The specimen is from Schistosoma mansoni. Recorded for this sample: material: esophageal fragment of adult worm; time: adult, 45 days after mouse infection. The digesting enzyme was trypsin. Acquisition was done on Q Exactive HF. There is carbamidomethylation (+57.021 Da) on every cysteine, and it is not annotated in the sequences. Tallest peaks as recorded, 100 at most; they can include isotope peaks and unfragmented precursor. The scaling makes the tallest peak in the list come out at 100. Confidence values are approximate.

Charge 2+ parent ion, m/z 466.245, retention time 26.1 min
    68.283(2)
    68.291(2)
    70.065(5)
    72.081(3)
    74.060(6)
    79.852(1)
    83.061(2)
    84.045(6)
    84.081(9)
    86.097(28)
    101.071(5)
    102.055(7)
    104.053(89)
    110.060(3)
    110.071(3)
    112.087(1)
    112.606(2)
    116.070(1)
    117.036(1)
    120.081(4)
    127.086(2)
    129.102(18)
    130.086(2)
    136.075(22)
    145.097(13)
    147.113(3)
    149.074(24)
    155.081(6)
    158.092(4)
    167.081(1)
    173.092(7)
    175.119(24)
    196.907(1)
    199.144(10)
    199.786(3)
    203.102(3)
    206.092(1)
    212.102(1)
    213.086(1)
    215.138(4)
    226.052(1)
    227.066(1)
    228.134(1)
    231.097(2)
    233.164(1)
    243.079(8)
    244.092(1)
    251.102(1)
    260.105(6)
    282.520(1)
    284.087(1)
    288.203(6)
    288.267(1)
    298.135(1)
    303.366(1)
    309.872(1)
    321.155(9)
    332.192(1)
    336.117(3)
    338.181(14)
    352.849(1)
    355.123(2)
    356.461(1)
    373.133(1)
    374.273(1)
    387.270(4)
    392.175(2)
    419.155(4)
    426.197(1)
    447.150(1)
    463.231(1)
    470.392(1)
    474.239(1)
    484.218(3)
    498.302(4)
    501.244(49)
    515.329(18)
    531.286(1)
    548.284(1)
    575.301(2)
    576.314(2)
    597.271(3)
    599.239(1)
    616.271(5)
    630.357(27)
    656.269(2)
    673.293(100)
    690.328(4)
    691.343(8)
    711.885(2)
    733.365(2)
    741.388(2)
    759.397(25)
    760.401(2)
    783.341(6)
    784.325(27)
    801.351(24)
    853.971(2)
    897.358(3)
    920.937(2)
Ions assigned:
  86.097 immonium L/I
  630.357 y_5
  759.397 y_6
  175.119 y_1
  515.329 y_4
  145.097 a_2
  173.092 b_2
  102.055 immonium E
  84.045 immonium E-H2O
  74.060 immonium T
  288.203 y_2
  155.081 b_2-H2O
  101.071 immonium Q
  158.092 y_1-NH3
  387.270 y_3
  498.302 y_4-NH3
  72.081 immonium V
  741.388 y_6-H2O
  760.401 y_6 isotope
  355.123 internal EDQ-H2O
  112.087 immonium R-NH3
  373.133 internal EDQ
Peptide matches:
  ATEDQVLR (99%)
Mods: none; Monoisotopic mass: 930.4771 Da; From protein: Calcyphosine/tpp, putative (C4Q2F2); Residues: 153-160; Observed mass: 930.475 Da; Residues whose order the peaks leave open: A1-T2
Likely co-fragmented peptide: MQGDYYR, 2+, precursor 466.70. Ions: b_2 260.105, y_2 338.181, y_3 501.244, y_4 616.271, y_5 673.293, y_6 801.351